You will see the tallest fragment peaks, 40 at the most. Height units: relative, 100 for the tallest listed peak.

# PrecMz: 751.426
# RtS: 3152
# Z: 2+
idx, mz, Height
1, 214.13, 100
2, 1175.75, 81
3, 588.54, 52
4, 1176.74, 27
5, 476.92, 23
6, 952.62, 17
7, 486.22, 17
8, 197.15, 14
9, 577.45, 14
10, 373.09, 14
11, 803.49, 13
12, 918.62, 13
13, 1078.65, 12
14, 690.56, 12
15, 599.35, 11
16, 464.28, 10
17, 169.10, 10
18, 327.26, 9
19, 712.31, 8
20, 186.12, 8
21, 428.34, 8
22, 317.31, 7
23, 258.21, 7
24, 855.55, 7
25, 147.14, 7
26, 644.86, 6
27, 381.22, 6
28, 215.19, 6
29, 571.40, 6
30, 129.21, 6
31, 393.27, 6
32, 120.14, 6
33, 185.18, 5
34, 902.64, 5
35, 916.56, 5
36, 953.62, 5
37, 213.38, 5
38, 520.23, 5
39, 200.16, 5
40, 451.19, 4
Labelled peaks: {"147.14": "y1 +K", "317.31": "y3 +GL", "464.28": "y4 +F", "577.45": "y5 +L", "690.56": "y6 +I", "803.49": "y7 +L", "918.62": "y8 +D", "1078.65": "y9 +C[+57.0215]", "1175.75": "y10 +P", "588.54": "y10++", "644.86": "y11++ +I", "214.13": "b2 +VN", "327.26": "b3 +I", "129.21": "y1-H2O", "197.15": "b2-NH3", "186.12": "a2", "120.14": "immonium F", "1176.74": "y10 M+1"}
Candidate: VNIPC[+57.0215]DLILFGLK 99%
Modified residues: carbamidomethylation on C5
Share of listed intensity explained: 68%
Bonds covered: 10 of 12
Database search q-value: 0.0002
Order not shown by the fragments: V1-N2, G11-L12

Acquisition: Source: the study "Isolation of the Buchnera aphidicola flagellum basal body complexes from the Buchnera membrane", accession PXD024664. Source species: Buchnera aphidicola str. APS (Acyrthosiphon pisum). Buchnera cells isolated from pea aphids, lysed (lysozyme, EDTA, Triton, DNase), pH 10, 5000g spins, 30,000g pellet in TET buffer; SDS-PAGE bands excised; C18 nanoLC-MS/MS on Orbitrap Fusion, HCD; SEQUEST/Proteome Discoverer. enzyme=trypsin. The measurements were made on Orbitrap Fusion. Low-resolution MS/MS; allow 0.5 m/z on fragment masses.